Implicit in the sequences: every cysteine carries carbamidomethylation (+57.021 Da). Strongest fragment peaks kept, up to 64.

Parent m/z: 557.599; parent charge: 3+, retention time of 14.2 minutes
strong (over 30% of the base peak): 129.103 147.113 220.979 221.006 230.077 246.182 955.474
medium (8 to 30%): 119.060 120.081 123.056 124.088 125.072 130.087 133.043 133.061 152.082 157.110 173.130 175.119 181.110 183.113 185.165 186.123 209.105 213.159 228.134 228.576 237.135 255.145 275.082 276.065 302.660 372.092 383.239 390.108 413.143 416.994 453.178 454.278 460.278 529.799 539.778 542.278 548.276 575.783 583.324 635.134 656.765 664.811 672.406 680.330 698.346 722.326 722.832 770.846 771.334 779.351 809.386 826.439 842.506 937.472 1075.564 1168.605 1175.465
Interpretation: INDCNVEKDEAHVK
Confidence: firm
Calculated monoisotopic mass: 1669.7730 Da
Matched intensity: 43%
Bond coverage: 12 of 13
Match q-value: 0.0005
From protein: Merozoite surface protein 1 (MSP1, Q8I0U8)
Position in protein: 1525-1538
Taxon: Plasmodium falciparum
Peaks accounted for: 129.103 = y1-H2O+ | 955.474 = y8+ | 147.113 = y1+ | 246.182 = y2+ | 390.108 = NDC internal | 130.087 = y1-NH3+ | 383.239 = y3+ | 664.811 = y11++ | 133.043 = imm. C(cam) | 698.346 = y6+ | 779.351 = y13++ | 722.832 = y12++ M+1 | 826.439 = y7+ | 770.846 = y13-NH3++ | 1168.605 = y10+ | 680.330 = y6-H2O+ | 454.278 = y4+ | 583.324 = y5+ | 722.326 = y12++ | 937.472 = y8-H2O+ | 228.134 = b2+

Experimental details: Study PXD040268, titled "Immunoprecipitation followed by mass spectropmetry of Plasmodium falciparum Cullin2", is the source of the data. Taxon: Plasmodium falciparum 3D7. Conditions of this sample: material: asexual blood-stage parasites (saponin-isolated); extract: anti-HA immunoprecipitate. The proteins had been digested by trypsin. Instrument = Q Exactive HF; fragmentation = HCD.